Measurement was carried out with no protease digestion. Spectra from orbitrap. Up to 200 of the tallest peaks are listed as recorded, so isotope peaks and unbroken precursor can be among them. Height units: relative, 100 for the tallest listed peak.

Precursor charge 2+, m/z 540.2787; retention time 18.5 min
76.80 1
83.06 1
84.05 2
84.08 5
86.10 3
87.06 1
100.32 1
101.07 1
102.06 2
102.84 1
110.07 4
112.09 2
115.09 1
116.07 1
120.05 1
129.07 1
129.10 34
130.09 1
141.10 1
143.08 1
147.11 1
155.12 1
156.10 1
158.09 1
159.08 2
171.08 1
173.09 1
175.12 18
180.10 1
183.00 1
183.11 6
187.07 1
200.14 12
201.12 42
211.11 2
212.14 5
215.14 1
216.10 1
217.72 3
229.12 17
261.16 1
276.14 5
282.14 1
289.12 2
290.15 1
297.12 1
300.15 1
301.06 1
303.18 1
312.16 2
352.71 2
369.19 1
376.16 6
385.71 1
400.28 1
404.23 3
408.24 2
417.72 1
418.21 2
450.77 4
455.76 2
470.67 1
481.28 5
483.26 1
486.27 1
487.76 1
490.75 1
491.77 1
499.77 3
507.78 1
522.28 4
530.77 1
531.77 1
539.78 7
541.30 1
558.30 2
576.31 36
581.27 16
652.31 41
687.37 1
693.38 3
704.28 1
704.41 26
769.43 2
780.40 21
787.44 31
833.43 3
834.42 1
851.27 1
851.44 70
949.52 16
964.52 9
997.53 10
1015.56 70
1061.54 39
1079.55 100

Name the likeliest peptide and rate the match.
DIM[+15.9949]KTATQR
Match confidence: 99%
Alternative assignments: none

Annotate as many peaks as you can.
84.05 = imm Q-17 | 84.08 = imm K-17 | 86.10 = imm L/I | 101.07 = imm Q | 112.09 = imm R-17 | 158.09 = y1-17 | 175.12 = y1 | 201.12 = a2 | 211.11 = b2-18 | 229.12 = b2 | 303.18 = y2 | 312.16 = b3-64 | 352.71 = y6^2+ | 376.16 = b3 | 404.23 = y3 | 541.30 = b5-64 | 558.30 = y5-18 | 576.31 = y5 | 704.41 = y6 | 787.44 = y7-64 | 833.43 = y7-18 | 834.42 = y7-17 | 851.44 = y7 | 964.52 = y8 | 1079.55 = prec

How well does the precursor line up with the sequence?
Against the calculated m/z of 540.2793, the error is -1.2 ppm.

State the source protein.
Zinc finger protein 234 (ZNF234, Q14588), residues 66 to 74.